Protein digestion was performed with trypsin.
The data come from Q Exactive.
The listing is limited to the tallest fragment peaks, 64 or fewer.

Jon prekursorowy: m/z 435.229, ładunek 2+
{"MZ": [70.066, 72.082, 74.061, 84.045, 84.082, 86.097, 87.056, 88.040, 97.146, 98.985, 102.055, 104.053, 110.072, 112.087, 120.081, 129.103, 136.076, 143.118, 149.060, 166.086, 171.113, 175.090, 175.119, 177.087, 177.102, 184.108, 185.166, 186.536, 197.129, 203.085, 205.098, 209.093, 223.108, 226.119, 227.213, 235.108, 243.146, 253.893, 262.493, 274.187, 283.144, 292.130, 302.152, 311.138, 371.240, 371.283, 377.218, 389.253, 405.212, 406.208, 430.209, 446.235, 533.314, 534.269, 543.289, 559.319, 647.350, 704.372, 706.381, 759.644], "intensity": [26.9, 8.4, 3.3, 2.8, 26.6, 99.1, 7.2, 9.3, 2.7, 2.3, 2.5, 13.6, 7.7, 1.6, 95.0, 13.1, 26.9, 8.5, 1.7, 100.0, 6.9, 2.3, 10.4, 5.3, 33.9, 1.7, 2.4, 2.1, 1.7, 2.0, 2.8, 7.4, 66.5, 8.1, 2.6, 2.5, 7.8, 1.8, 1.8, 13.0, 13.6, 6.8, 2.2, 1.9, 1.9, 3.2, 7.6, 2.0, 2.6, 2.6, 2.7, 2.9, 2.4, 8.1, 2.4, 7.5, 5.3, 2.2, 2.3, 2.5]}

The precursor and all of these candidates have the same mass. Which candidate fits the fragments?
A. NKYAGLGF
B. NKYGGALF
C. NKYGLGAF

Candidate A, NKYAGLGF. A count of matched b and y ions gives 7 for A, 4 for B and 4 for C.

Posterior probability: 0.99
Ion assignments:
| m/z | ion |
|---|---|
| 166.086 | y1 |
| 223.108 | y2 |
| 243.146 | b2 |
| 406.208 | b3 |
| 534.269 | b5 |
| 647.350 | b6 |
| 704.372 | b7 |
| 205.098 | y2-H2O |
| 226.119 | b2-NH3 |
| 87.056 | a1 |
| 143.118 | GL-CO internal |
| 171.113 | GL internal |
| 235.108 | YA internal |
| 292.130 | YAG internal |
| 405.212 | YAGL internal |
| 84.082 | imm. K-NH3 |
| 86.097 | imm. L/I |
| 120.081 | imm. F |
| 136.076 | imm. Y |